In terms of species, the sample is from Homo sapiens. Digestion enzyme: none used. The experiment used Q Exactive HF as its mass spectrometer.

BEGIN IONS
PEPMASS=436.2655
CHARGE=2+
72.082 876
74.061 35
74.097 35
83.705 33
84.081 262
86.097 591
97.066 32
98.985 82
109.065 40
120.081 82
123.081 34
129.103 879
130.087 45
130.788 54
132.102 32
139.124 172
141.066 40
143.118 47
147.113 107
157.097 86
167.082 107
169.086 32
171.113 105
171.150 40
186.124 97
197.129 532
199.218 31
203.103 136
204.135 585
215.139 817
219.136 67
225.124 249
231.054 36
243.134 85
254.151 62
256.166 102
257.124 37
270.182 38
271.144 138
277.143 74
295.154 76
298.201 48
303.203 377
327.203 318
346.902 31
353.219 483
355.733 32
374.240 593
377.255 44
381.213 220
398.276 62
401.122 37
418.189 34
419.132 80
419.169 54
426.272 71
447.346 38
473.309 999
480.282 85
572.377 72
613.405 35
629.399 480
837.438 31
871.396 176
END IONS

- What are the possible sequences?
  ELGVVAVGK, high, 99%

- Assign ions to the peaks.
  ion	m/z
y5	473.309
y1-H2O	129.103
immonium V	72.082
a2	215.139
y4	374.240
immonium L/I	86.097
y2	204.135
y7	629.399
y3	303.203
internal GVVA	327.203
immonium K-NH3	84.081
b2-H2O	225.124
b4-H2O	381.213
y1	147.113
internal LG	171.113
internal GVV	256.166
y2-H2O	186.124
internal GV	157.097
b5-H2O	480.282
b2	243.134
y6	572.377
internal LG-CO	143.118
y1-NH3	130.087
internal LGV	270.182

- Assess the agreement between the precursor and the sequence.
  The calculated m/z comes out at 436.2660, for an error of -1.2 ppm.

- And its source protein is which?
  Apolipoprotein B receptor (APOBR, Q0VD83), residues 46 to 54.